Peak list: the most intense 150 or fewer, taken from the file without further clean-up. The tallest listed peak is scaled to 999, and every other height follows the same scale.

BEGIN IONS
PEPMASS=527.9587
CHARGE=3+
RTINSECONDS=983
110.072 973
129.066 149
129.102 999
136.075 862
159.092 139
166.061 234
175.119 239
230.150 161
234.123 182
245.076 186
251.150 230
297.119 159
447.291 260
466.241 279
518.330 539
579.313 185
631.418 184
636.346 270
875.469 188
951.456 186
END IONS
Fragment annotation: 447.291: y4 | 518.330: y5 | 631.418: y6 | 251.150: b2 | 466.241: b5 | 636.346: b7 | 951.456: b10 | 129.102: y1-H2O | 129.066: internal-GA | 230.150: internal-TK | 245.076: internal-DE | 110.072: imm H
Call: IHGSALGADELAATKK
Estimated probability: 0.90
Not ruled out: nothing close
Modified residues: none; Elemental formula: C68H116N20O23; Precursor error: +1.3 ppm; Explained intensity: 67%; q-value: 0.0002; Observed mass: 1580.854 Da; Order taken from the database: I1-H2, G3-A5, L6-G7, A8-E10, A13-K16

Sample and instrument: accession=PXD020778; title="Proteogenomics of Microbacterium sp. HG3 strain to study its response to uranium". organism=Microbacterium sp. Recorded for this sample: strain: HG3. For digestion, trypsin was used. Which instrument? Q Exactive HF.